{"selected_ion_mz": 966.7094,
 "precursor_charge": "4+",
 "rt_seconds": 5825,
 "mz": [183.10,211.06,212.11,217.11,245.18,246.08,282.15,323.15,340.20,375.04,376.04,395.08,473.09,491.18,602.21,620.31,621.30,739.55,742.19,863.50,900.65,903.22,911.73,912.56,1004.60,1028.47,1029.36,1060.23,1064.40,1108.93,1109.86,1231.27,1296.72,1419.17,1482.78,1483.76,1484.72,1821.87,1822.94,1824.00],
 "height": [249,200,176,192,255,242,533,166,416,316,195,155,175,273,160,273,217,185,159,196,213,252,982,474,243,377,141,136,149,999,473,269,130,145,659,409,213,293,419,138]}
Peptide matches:
- MNEVDFYEPFMDEPIAIPN(deam)KPYTEEELVEFVK (0.45)
- MNEVDFYEPFMDEPIAIPNKPYTEEELVEFVK picked at isotope +1 (0.25)
A deamidated peptide is hard to tell from a heavier isotope of the unmodified one.
Measured neutral mass: 3862.808 Da
Peak labels for the leading candidate:
375.04: b3
742.19: y12++
863.50: y7
1028.47: b8
1029.36: b8 iso1
1108.93: y19++
1231.27: y21++ or b21-H2O++
1296.72: y22++
1419.17: y24++
1482.78: y12
1483.76: y12 iso1
1822.94: y15
1824.00: y15 iso1

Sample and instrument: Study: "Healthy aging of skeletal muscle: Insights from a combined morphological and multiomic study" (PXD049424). The analysed material came from Homo sapiens. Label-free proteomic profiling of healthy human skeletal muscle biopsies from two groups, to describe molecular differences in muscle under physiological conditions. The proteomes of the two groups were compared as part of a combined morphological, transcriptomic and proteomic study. Experimental condition: material: skeletal muscle biopsy; clinical group: healthy (no neuromuscular disorder); extract: whole tissue protein lysate, tryptic digest. Proteolysis was carried out with trypsin. How were the spectra acquired? On Orbitrap Fusion Lumos, using HCD. Fragments were measured at unit resolution, so match them within 0.5 m/z.